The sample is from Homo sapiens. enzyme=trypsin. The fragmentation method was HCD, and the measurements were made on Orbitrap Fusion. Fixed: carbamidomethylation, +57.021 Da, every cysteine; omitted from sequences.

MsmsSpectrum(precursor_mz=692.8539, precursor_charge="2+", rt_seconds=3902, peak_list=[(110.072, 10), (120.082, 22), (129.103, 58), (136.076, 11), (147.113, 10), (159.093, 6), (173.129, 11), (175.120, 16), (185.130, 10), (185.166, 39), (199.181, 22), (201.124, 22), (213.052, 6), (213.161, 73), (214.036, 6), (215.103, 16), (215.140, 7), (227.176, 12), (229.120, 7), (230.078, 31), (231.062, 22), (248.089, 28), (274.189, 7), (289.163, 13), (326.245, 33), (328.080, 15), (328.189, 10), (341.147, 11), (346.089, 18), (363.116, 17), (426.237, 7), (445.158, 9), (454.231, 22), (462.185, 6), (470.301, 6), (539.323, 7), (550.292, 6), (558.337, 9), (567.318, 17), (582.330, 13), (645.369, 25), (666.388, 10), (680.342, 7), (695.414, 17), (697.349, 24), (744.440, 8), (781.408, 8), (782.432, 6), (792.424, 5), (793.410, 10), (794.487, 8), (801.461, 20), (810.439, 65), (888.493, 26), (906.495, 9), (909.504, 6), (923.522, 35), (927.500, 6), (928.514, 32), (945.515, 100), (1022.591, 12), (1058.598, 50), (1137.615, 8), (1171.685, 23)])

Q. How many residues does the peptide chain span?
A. 12 residues.

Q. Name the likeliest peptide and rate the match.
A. DLKPENILVDND (almost certain, 99%)

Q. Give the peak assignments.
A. y2 (248.09); y3 (363.12); y4 (462.19); b2 (229.12); b6 (697.35); b7 (810.44); b8 (923.52); b9 (1022.59); b10 (1137.62); y2-H2O (230.08); y2-NH3 (231.06); y3-NH3 (346.09); y4-NH3 (445.16); b7-H2O (792.42); b7-NH3 (793.41); b8-NH3 (906.50); a2 (201.12); ILV internal (326.25); LVD internal (328.19); PEN internal (341.15); PENI internal (454.23); PENIL internal (567.32); PENILV internal (666.39)

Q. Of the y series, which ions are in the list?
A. y2, y3 and y4.

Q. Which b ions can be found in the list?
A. b2, b6, b7, b8, b9 and b10.

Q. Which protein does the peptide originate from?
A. Receptor-interacting serine/threonine-protein kinase 1 (RIPK1, Q13546), residues 138 to 149.